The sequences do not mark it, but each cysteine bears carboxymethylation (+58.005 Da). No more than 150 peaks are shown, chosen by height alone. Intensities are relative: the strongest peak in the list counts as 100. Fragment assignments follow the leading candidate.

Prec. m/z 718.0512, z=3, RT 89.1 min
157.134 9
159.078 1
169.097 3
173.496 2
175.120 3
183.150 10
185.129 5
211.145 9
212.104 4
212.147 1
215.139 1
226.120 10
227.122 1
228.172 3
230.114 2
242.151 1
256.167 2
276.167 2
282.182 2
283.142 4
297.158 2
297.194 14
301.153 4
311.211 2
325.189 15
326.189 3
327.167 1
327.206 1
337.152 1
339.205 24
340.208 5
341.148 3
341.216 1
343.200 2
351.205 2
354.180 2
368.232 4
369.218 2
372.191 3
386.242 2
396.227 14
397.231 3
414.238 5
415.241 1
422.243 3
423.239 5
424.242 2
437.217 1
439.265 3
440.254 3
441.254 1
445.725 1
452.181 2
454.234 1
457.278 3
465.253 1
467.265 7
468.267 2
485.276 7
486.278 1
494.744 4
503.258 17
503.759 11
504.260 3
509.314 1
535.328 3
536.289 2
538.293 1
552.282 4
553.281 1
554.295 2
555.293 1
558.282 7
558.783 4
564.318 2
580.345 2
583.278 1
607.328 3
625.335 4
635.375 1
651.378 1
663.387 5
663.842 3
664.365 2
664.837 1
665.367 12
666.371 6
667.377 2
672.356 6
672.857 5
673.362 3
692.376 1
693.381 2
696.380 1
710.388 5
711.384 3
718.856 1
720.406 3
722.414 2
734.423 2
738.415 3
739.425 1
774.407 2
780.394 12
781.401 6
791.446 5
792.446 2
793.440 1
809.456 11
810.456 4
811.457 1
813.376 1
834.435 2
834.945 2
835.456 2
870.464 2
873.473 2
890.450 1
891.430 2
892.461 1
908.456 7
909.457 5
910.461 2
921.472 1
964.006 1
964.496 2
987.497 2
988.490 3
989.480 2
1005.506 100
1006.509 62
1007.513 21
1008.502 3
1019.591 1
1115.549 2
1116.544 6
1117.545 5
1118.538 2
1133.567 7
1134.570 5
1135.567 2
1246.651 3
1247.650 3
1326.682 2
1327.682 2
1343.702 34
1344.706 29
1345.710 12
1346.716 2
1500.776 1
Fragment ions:
y_8+ 1005.506
y_8+ isotope 1006.509
y_11+ 1343.702
y_11+ isotope 1344.706
internal PLQ 339.205
y_8+ 2nd isotope 1007.513
y_8++ 503.258
b_4-H2O+ 325.189
b_5-H2O+ 396.227
y_11+ 2nd isotope 1345.710
y_5+ 665.367
y_6+ 780.394
y_8++ isotope 503.759
b_10+ 809.456
internal PL-CO 183.150
internal QP 226.120
internal PL 211.145
a_2+ 157.134
b_6+ 485.276
y_9+ 1133.567
b_6-H2O+ 467.265
y_9-H2O++ 558.282
y_7+ 908.456
y_11++ 672.356
y_9-NH3+ 1116.544
y_5+ isotope 666.371
y_6+ isotope 781.401
y_11++ isotope 672.857
y_3+ 423.239
internal PLQ isotope 340.208
b_5+ 414.238
b_10-H2O+ 791.446
b_9+ 710.388
y_9+ isotope 1134.570
b_2+ 185.129
y_7+ isotope 909.457
y_9-NH3+ isotope 1117.545
y_4+ 552.282
b_10+ isotope 810.456
y_8-NH3++ 494.744
internal ASA-H2O 212.104
internal ASAA 301.153
y_9-H2O++ isotope 558.783
a_3+ 228.172
internal PAGVP 422.243
y_10+ 1246.651
y_11-NH3++ 663.842
y_10+ isotope 1247.650
y_8++ 2nd isotope 504.260
b_5-H2O+ isotope 397.231
internal AP 169.097
internal PQD 341.148
y_1+ 175.120
b_4-H2O+ isotope 326.189
internal PAGVPL 535.328
y_11++ 2nd isotope 673.362
y_8-NH3+ 988.490
a_6+ 457.278
b_3+ 256.167
y_7-NH3+ 891.430
b_10-H2O+ isotope 792.446
internal QPQ 354.180
y_11-NH3+ isotope 1327.682
internal ASA 230.114
y_11-NH3+ 1326.682
b_6-H2O+ isotope 468.267
y_9+ 2nd isotope 1135.567
b_7-H2O+ 564.318
y_2+ 276.167
b_4+ 343.200
a_5+ 386.242
y_11+ 3rd isotope 1346.716
y_7+ 2nd isotope 910.461
y_5+ 2nd isotope 667.377
internal APAG 297.158
y_3+ isotope 424.242
y_8-H2O+ 987.497
y_9-H2O+ 1115.549
y_4+ isotope 553.281
internal PQDLE 583.278
b_5+ isotope 415.241
b_9-H2O+ 692.376
y_7-H2O++ 445.725
internal PL isotope 212.147
b_6+ isotope 486.278
internal AS 159.078
internal LQ 242.151
b_10+ 2nd isotope 811.457
internal PQDL 454.234
b_12+ 1019.591
internal QP isotope 227.122
internal SAAP 327.167
y_7-H2O+ 890.450
Best match: ALASAAPAGVPLQPQDLEFTR - near certain
Molecular formula: C96H154N26O30
Observed mass: 2151.132 Da
Residues whose order the peaks leave open: A1-L2, P7-G9

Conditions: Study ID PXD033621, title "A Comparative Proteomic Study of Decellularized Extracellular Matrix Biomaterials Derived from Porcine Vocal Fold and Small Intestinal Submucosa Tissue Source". Sample organism: Sus scrofa. Enzyme used for proteolysis: trypsin. What were the spectra measured on? Orbitrap Fusion.